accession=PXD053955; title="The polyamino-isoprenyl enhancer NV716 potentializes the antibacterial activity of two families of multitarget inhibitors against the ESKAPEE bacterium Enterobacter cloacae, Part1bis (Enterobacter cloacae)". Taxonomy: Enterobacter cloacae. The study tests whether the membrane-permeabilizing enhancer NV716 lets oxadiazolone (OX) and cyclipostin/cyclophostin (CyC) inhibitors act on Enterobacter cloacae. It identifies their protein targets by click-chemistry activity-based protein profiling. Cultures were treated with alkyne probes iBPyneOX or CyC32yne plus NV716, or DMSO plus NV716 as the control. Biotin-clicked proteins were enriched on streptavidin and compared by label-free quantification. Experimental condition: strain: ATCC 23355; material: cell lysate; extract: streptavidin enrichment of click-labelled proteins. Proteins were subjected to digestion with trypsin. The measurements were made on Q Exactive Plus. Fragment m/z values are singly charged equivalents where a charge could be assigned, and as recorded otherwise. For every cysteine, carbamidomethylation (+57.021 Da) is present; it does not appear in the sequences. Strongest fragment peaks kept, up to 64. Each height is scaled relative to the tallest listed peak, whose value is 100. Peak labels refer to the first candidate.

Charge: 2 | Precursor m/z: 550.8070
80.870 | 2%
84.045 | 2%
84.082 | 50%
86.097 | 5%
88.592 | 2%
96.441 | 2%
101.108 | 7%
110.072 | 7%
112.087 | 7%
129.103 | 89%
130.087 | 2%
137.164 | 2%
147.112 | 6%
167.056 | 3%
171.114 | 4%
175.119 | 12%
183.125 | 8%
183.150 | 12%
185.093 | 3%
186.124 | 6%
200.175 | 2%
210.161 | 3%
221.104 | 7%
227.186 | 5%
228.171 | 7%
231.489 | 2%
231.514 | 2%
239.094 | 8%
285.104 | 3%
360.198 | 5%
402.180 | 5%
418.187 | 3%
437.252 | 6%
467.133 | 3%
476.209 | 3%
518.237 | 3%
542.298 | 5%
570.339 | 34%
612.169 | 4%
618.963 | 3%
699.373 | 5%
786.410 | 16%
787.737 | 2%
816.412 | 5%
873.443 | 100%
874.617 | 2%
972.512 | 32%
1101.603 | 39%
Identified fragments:
mz,ion
84.045,Imm-E-H2O
84.082,Imm-K-NH3
86.097,Imm-L/I
101.108,a1
112.087,Imm-R-NH3
171.114,internal IG
175.119,y1
200.175,a2
210.161,b2-H2O
228.171,b2
360.198,y3
542.298,precursor-NH3++
570.339,y5
699.373,y6
786.410,y7
873.443,y8
972.512,y9
Interpretation: KVSSEPIGQR (0.99)
Mods: none | Molecular formula: C46H81N15O16 | Monoisotopic mass: 1099.5986 Da | Error: +0.8 ppm | Matched intensity: 54% | Cleavages seen: 7 of 9 | Observed mass: 1099.599 Da | Stretches of unproven order: P6-I7, G8-Q9